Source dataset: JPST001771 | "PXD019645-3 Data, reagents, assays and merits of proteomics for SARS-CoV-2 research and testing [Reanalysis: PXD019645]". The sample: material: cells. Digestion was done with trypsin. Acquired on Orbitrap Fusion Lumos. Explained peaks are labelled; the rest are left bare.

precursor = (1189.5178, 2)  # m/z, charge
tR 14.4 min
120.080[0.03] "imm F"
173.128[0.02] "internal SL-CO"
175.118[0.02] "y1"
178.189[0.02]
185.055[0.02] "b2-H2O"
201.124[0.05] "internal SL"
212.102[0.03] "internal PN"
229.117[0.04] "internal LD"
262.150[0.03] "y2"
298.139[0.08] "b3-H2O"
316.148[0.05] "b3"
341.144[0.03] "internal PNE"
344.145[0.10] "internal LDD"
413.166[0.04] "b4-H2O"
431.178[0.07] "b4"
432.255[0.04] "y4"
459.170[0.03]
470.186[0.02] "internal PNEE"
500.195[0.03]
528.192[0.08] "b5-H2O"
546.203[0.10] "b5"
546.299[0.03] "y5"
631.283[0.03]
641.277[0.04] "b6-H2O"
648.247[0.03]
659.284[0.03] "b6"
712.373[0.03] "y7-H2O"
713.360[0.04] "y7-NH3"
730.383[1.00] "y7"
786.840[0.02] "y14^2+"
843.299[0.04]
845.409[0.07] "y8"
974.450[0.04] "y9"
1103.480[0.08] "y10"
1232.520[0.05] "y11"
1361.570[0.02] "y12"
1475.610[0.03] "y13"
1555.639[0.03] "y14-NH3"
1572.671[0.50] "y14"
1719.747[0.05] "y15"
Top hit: DSLDDLFPNEEEEDPSNGLSR
Confidence: 0.99
Modifications: none | Chemical formula: C98H148N26O43 | Calculated monoisotopic mass: 2377.0194 Da | Mass error: +0.7 ppm | Explained intensity: 94% | Bond coverage: 16 of 20 | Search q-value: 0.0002